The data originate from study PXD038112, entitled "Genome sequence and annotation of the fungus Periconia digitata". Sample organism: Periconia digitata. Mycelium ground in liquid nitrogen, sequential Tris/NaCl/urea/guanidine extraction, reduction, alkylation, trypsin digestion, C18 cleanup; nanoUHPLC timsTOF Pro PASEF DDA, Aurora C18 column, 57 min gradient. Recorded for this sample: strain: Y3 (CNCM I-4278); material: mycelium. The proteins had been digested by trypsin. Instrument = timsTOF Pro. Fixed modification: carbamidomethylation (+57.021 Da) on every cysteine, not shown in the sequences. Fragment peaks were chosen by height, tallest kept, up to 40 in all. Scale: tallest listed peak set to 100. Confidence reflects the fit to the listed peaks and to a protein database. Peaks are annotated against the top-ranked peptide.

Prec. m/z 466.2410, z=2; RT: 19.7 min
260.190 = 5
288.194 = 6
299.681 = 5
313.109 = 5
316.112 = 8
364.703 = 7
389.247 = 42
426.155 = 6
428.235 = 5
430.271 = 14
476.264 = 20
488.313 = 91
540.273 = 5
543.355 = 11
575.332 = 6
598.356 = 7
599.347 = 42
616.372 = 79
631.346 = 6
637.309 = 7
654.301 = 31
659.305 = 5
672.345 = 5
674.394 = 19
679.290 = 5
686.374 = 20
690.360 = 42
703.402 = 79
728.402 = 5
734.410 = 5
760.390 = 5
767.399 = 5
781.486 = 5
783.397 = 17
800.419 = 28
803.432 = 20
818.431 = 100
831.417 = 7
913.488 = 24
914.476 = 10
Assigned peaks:
299.68  y5-H2O++
316.11  b3
389.25  y3
426.16  b4-H2O
488.31  y4
598.36  y5-H2O
599.35  y5-NH3
616.37  y5
686.37  y6-NH3
703.40  y6
800.42  y7-H2O
818.43  y7
Putative peptide: [Acetyl]-ADSQVTLR
Assignment confidence: high
Molecular formula: C38H66N12O15
Bonds covered: 5 of 7
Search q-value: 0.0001
From protein: 40S ribosomal protein S24 (PDIGIT_LOCUS7551, A0A9W4XN15)
Position in protein: 2-9
Taxon: Periconia digitata
Order taken from the database: T6-R8